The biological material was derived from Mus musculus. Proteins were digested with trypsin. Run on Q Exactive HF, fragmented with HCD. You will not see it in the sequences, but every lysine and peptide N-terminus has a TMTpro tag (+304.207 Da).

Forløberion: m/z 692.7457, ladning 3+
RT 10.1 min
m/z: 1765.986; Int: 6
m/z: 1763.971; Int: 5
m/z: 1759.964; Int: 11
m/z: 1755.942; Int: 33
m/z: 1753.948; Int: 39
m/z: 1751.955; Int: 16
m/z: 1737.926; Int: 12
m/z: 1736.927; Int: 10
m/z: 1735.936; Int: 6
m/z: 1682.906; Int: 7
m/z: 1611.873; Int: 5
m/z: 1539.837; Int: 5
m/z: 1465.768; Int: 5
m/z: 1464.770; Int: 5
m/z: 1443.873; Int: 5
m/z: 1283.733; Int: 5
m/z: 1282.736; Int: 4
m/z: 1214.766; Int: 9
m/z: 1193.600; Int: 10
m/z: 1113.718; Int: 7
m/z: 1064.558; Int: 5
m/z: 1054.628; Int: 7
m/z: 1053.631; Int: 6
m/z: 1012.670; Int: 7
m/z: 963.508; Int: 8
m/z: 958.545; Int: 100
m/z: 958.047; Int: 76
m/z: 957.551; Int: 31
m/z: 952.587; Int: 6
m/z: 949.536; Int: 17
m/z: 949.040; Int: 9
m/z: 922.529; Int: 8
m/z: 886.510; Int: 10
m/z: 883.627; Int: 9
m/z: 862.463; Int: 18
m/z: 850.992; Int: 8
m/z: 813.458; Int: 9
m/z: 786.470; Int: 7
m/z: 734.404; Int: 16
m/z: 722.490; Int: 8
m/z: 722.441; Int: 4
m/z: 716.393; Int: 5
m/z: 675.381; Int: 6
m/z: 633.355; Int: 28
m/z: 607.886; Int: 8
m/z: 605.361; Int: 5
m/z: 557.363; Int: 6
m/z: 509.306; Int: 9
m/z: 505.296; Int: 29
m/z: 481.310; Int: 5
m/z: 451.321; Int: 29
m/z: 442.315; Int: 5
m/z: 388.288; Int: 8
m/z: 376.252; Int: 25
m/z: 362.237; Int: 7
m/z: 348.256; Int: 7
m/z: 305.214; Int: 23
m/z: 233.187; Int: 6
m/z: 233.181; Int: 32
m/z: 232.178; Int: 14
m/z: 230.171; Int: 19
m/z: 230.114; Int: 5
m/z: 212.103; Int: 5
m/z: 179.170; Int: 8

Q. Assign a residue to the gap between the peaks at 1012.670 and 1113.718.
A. It works out to 101.048, which fits threonine (T) (residue mass 101.048).

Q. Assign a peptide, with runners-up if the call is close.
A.
#1 AEQTQTTEKK	confident, 99%

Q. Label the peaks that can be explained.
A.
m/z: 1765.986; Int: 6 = ?
m/z: 1763.971; Int: 5 = ?
m/z: 1759.964; Int: 11 = ?
m/z: 1755.942; Int: 33 = ?
m/z: 1753.948; Int: 39 = ?
m/z: 1751.955; Int: 16 = ?
m/z: 1737.926; Int: 12 = ?
m/z: 1736.927; Int: 10 = ?
m/z: 1735.936; Int: 6 = ?
m/z: 1682.906; Int: 7 = ?
m/z: 1611.873; Int: 5 = ?
m/z: 1539.837; Int: 5 = ?
m/z: 1465.768; Int: 5 = ?
m/z: 1464.770; Int: 5 = ?
m/z: 1443.873; Int: 5 = y7
m/z: 1283.733; Int: 5 = ?
m/z: 1282.736; Int: 4 = ?
m/z: 1214.766; Int: 9 = y5
m/z: 1193.600; Int: 10 = b8
m/z: 1113.718; Int: 7 = y4
m/z: 1064.558; Int: 5 = b7
m/z: 1054.628; Int: 7 = ?
m/z: 1053.631; Int: 6 = ?
m/z: 1012.670; Int: 7 = y3
m/z: 963.508; Int: 8 = b6
m/z: 958.545; Int: 100 = ?
m/z: 958.047; Int: 76 = ?
m/z: 957.551; Int: 31 = ?
m/z: 952.587; Int: 6 = ?
m/z: 949.536; Int: 17 = ?
m/z: 949.040; Int: 9 = ?
m/z: 922.529; Int: 8 = ?
m/z: 886.510; Int: 10 = ?
m/z: 883.627; Int: 9 = y2
m/z: 862.463; Int: 18 = b5
m/z: 850.992; Int: 8 = y9(2+)
m/z: 813.458; Int: 9 = b9(2+)
m/z: 786.470; Int: 7 = y8(2+)
m/z: 734.404; Int: 16 = b4
m/z: 722.490; Int: 8 = ?
m/z: 722.441; Int: 4 = y7(2+)
m/z: 716.393; Int: 5 = b4-H2O
m/z: 675.381; Int: 6 = ?
m/z: 633.355; Int: 28 = b3
m/z: 607.886; Int: 8 = y5(2+)
m/z: 605.361; Int: 5 = a3
m/z: 557.363; Int: 6 = y4(2+)
m/z: 509.306; Int: 9 = ?
m/z: 505.296; Int: 29 = b2
m/z: 481.310; Int: 5 = ?
m/z: 451.321; Int: 29 = y1
m/z: 442.315; Int: 5 = y2(2+)
m/z: 388.288; Int: 8 = ?
m/z: 376.252; Int: 25 = b1
m/z: 362.237; Int: 7 = ?
m/z: 348.256; Int: 7 = a1
m/z: 305.214; Int: 23 = tag ion
m/z: 233.187; Int: 6 = ?
m/z: 233.181; Int: 32 = ?
m/z: 232.178; Int: 14 = ?
m/z: 230.171; Int: 19 = ?
m/z: 230.114; Int: 5 = ?
m/z: 212.103; Int: 5 = ?
m/z: 179.170; Int: 8 = ?

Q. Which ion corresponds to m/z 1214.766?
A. m/z 1214.766 is labelled y5, which refers to the last 5 residues (TTEKK), charge 1+.

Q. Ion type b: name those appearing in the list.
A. b1, b2, b3, b4, b5, b6, b7, b8 and b9.

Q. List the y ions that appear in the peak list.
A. y1, y2, y3, y4, y5, y7, y8 and y9.

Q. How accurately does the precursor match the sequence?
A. m/z calculated: 692.7421. Resulting error: +5.2 ppm.